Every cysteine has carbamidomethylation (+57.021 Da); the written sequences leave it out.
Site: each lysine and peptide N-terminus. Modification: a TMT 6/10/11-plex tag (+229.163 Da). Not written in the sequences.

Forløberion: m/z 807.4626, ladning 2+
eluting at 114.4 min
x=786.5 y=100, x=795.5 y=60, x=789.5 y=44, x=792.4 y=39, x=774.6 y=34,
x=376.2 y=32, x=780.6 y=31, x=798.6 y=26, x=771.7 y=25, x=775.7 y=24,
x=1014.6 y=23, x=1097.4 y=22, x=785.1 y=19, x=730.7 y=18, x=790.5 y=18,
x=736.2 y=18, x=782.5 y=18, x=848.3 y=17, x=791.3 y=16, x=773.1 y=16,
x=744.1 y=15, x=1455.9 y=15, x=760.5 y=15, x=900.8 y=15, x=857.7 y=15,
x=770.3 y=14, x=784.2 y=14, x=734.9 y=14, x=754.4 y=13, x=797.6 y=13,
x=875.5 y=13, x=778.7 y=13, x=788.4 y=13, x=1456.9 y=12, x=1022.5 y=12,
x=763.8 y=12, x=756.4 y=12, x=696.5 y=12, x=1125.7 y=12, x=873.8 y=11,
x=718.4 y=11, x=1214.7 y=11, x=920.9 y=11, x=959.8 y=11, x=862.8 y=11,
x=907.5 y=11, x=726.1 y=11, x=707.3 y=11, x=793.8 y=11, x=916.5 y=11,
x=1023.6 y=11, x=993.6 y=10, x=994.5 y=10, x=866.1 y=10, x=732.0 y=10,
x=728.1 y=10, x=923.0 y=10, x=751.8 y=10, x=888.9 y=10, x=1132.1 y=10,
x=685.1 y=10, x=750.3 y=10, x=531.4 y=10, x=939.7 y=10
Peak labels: 376.2 -> y1 +K; 707.3 -> y4 +SML; 1014.6 -> y6 +CF; 1214.7 -> y8 +SI; 760.5 -> b5; 907.5 -> b6 +F; 1125.7 -> b8 +SM; 798.6 -> precursor-H2O++
First choice: GISICFSMLK - highly likely, 90%
Error: +1.2 ppm
Intensity explained: 13%
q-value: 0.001
Species: Homo sapiens
Measured neutral mass: 1612.911 Da
Order not shown by the fragments: G1-I2, S3-I4, S7-M8

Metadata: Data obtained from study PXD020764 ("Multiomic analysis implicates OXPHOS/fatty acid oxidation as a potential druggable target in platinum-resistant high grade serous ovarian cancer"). The biological material was derived from Homo sapiens. Paired high grade serous ovarian cancer cell lines taken from three patients before and after acquiring platinum resistance were treated with carboplatin (8 and 24 hours) or vehicle, in biological triplicate, and profiled by multiomics to find pathways linked to resistance. These runs are the acetylome of the cell lines, multiplexed as six TMT-10plex groups, each with a pooled bridge channel. Cell lysates digested, acetyl-lysine peptides enriched with an antibody, TMT-10plex labelled with a pooled bridge channel, analysed by LC-MS/MS on an Orbitrap Fusion. Recorded for this sample: material: cells; health: high grade serous ovarian cancer; extract: acetyl-lysine peptide enrichment (acetylome); multiplexed conditions: cell line pairs (platinum-sensitive and resistant), carboplatin 8 h, 24 h or vehicle, plus bridge channel. Enzyme: trypsin. Instrument and fragmentation method: Orbitrap Fusion, CID. Fragment tolerance: 0.5 m/z.